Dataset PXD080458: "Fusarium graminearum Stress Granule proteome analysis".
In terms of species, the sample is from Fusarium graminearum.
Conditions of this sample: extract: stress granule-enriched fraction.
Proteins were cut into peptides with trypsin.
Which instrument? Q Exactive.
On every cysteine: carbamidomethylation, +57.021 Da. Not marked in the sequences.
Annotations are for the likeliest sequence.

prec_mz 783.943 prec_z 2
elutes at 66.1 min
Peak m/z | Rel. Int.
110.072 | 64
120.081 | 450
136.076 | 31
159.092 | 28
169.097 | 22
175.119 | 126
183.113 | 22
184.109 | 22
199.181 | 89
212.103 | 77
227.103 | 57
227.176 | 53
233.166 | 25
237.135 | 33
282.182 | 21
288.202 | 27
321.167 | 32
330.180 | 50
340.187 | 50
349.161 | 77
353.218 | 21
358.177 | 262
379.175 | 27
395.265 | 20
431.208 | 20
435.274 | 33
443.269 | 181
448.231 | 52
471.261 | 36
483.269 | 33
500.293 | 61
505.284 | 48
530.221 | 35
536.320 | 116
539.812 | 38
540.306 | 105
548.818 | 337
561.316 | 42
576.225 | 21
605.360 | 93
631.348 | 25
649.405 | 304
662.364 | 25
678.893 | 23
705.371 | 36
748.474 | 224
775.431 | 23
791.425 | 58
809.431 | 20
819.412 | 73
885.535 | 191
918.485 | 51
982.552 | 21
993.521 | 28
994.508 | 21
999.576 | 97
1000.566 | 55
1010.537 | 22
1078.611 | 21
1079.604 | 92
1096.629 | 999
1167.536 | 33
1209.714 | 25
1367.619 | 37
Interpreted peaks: 110.07 is imm H, 120.08 is imm F, 175.12 is y1, 183.11 is a2, 184.11 is PN-CO internal, 212.10 is PN internal, 237.14 is HV internal, 288.20 is y2, 330.18 is a3, 349.16 is PNH internal, 358.18 is b3, 435.27 is y3, 443.27 is y7++, 448.23 is PNHV internal, 471.26 is b4, 500.29 is y8++, 536.32 is y4, 539.81 is y9-H2O++, 540.31 is y9-NH3++, 548.82 is y9++, 561.32 is PNHVI internal, 605.36 is y10++, 649.41 is y5, 662.36 is PNHVIT internal, 678.89 is y11++, 748.47 is y6, 775.43 is precursor-NH3++, 791.43 is a7, 819.41 is b7, 885.54 is y7, 918.49 is b8, 982.55 is y8-NH3, 999.58 is y8, 1078.61 is y9-H2O, 1079.60 is y9-NH3, 1096.63 is y9, 1209.71 is y10
Leading candidate: (pyro)-QVFLPNHVITFLR - 0.99
PTMs: cyclisation to pyroglutamate on the N-terminus
Monoisotopic mass: 1565.8718 Da
Matched intensity: 83%
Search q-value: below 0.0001
From protein: Large ribosomal subunit protein uL23m (FUG_LOCUS356210, A0A2H3G1M8)
Position in protein: 21-33
Protein's organism: Gibberella zeae